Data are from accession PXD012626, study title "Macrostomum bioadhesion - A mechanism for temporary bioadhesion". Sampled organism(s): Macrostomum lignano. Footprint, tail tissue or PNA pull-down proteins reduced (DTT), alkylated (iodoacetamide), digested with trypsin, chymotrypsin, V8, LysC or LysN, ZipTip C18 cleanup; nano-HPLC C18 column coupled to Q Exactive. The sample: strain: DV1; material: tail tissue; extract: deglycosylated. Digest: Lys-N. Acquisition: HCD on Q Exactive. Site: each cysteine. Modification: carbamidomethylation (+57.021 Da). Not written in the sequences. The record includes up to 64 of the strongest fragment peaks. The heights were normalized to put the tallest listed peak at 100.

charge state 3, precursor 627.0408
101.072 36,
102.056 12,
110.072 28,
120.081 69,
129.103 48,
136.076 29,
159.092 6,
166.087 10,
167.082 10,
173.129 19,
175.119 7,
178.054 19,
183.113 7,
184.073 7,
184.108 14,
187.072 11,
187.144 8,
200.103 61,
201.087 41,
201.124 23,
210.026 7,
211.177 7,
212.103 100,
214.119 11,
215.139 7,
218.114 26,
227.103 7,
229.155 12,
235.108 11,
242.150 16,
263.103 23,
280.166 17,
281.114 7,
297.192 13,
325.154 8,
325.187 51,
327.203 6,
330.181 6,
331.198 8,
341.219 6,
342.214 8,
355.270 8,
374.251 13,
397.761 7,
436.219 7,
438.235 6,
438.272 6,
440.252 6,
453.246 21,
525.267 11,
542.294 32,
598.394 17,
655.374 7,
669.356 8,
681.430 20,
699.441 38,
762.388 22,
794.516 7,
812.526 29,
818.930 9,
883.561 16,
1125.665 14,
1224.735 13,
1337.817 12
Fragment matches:
ion	m/z
Imm-Q	101.072
y2-H2O	200.103
y2-NH3	201.087
int. GGV	214.119
y2	218.114
int. LPN	325.187
int. GGVL	327.203
y3	331.198
b7-H2O^2	341.219
b3	355.270
b8-H2O^2	397.761
int. LPNI	438.272
int. PNIQ	453.246
y5-NH3	525.267
y5	542.294
b6	598.394
y6	655.374
b7-H2O	681.430
b7	699.441
b8-H2O	794.516
b8	812.526
b9	883.561
b12	1125.665
b13	1224.735
b14	1337.817
Likeliest peptide: KLLSGVTIAQGGVLPNIQA
Confidence in the match: 0.99
Molecular formula: C84H147N23O25 | Calculated mass: 1878.0938 Da | Matched intensity: 44% | Cleavages seen: 10 of 18 | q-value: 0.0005 | Residues the ladder does not order: K1-L3, S4-V6, Q10-G12, P15-N16, Q18-A19